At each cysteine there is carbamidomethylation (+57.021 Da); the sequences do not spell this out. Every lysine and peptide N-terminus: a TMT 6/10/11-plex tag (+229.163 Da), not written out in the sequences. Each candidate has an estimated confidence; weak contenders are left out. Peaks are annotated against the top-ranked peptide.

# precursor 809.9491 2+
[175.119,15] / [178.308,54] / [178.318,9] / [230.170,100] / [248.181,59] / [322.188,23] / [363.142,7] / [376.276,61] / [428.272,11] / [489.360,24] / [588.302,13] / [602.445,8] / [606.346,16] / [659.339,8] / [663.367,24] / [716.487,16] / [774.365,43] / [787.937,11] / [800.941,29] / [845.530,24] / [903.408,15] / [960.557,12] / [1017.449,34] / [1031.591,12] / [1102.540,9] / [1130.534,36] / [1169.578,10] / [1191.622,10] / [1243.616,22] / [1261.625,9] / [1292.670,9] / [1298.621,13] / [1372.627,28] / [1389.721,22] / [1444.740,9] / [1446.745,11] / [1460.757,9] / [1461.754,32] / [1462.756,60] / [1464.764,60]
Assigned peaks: y1 +K = 376.276, y2 +L = 489.360, y3 +L = 602.445, y4 +N = 716.487, y5 +E = 845.530, y6 +D = 960.557, y7 +A = 1031.591, y8 +C = 1191.622, y9 +T = 1292.670, b2 +PT = 428.272, b3 +C = 588.302, b4 +A = 659.339, b5 +D = 774.365, b6 +E = 903.408, b7 +N = 1017.449, b8 +L = 1130.534, b9 +L = 1243.616, a8 = 1102.540, prec-H2O 2+ = 800.941, cleaved tag = 230.170
Suggested sequence: PTCADENLLK
Assignment confidence: 99%
Next best: none close
PTMs: only the fixed ones; Chemical formula: C64[13C]8H121N15[15N]2O22S; Theoretical neutral mass: 1617.8802 Da; Matched intensity: 51%; Cleavages seen: 9 of 9; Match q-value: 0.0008; Measured neutral mass: 1617.884 Da

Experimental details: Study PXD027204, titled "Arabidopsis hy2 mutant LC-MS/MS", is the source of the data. Source organism: Arabidopsis thaliana. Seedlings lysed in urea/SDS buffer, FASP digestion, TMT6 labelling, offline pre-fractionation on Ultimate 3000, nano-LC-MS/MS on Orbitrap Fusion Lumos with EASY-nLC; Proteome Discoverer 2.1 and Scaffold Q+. Experimental condition: strain: Col-4; material: seedlings; genotype: wild type; medium: half-strength Murashige and Skoog, 1% sucrose, agar; fraction: 5. Digestion: trypsin. Measured on Orbitrap Fusion Lumos (HCD).